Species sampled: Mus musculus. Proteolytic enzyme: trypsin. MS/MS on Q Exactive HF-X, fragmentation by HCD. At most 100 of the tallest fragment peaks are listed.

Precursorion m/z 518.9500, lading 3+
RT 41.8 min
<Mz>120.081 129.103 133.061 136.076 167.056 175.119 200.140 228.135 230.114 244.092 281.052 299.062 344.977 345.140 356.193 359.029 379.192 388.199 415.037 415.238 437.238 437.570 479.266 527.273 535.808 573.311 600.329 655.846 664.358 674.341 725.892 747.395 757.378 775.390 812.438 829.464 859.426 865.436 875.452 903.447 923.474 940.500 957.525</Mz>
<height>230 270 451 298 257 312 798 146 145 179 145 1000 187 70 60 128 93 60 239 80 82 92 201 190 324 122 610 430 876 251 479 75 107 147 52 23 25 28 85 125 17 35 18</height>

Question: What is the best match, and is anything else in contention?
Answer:
- NLQEIQQAGERLR (secure, 99%)

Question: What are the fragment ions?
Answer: {"y1+ +R": 175.119, "y7+": 829.464, "y7++": 415.238, "y8+ +Q": 957.525, "y8++": 479.266, "y9++ +I": 535.808, "y10++ +E": 600.329, "y11++ +Q": 664.358, "b2+ +NL": 228.135, "b3+ +Q": 356.193, "y7-NH3+": 812.438, "y8-NH3+": 940.500, "y11-NH3++": 655.846, "a2+": 200.140}

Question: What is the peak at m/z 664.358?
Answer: The ion y11++ gives the peak at m/z 664.358; it corresponds to the last 11 residues (QEIQQAGERLR), charge 2+.